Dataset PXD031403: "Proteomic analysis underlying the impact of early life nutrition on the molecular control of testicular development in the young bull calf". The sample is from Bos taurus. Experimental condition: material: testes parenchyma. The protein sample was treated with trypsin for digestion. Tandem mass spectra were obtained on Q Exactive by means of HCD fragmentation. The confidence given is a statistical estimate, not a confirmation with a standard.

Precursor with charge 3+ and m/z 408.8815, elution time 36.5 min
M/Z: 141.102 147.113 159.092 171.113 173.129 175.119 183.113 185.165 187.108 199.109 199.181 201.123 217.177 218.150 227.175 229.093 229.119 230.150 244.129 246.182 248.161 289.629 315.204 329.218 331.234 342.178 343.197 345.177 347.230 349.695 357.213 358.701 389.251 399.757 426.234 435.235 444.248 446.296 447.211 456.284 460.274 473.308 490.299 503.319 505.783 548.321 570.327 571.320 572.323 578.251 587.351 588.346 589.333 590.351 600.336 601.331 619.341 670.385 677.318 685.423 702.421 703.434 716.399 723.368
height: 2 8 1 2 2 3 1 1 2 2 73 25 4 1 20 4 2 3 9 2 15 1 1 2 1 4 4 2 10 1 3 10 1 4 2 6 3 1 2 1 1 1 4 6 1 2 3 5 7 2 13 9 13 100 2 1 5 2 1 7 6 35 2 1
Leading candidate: THAHMVIPYR
Assignment confidence: good
Runners-up: none found
PTMs: none
Precursor mass error: -0.6 ppm
Share of listed intensity explained: 4%
Bonds covered: 5 of 9
Species: Bos taurus
Measured neutral mass: 1223.623 Da
Labelled peaks:
  175.119 y1 +R
  435.235 y3 +PY
  548.321 y4 +I
  447.211 b4
  578.251 b5 +M
  289.629 b5²⁺
  677.318 b6 +V